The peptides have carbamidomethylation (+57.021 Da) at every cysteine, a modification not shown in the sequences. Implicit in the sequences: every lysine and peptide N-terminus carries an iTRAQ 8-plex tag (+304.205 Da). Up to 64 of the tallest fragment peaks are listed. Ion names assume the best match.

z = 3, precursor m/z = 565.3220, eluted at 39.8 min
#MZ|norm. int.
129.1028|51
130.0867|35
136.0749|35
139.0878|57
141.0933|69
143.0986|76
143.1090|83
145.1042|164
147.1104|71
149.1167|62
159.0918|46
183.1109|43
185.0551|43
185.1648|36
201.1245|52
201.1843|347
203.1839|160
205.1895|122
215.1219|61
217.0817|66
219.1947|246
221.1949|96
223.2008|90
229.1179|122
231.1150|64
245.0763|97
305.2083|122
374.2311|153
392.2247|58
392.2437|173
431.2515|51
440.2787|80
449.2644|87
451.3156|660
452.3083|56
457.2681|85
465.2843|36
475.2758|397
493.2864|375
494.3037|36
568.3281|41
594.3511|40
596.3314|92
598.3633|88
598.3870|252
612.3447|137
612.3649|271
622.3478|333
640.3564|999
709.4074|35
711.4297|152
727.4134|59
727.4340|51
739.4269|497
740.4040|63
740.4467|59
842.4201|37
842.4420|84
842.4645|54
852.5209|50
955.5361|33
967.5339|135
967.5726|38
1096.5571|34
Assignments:
201.1245 → int. LD-CO
217.0817 → int. DE-CO
229.1179 → int. LD
245.0763 → int. DE
392.2437 → b1+
451.3156 → y1+
475.2758 → b2-H2O+
493.2864 → b2+
598.3870 → y2+
612.3649 → a3+
622.3478 → b3-H2O+
640.3564 → b3+
709.4074 → y3-H2O+
711.4297 → a4+
727.4340 → y3+
739.4269 → b4+
842.4645 → y4+
852.5209 → b5+
955.5361 → y5+
967.5339 → b6+
Sequence: STFVLDEFK
How sure: 0.99
Also possible: none
Elemental formula: C65[13C]14H124N16[15N]2O22
Explained intensity: 57%
Backbone bonds with an ion: 8 of 8
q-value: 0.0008
Observed mass: 1692.944 Da
Order taken from the database: none

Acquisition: Biological source: Felis catus. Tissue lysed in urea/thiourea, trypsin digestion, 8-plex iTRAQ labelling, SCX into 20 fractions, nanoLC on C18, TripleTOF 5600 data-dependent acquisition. Conditions of this sample: time: 7 days post-infection. Digested with trypsin. Instrument used: TripleTOF 5600.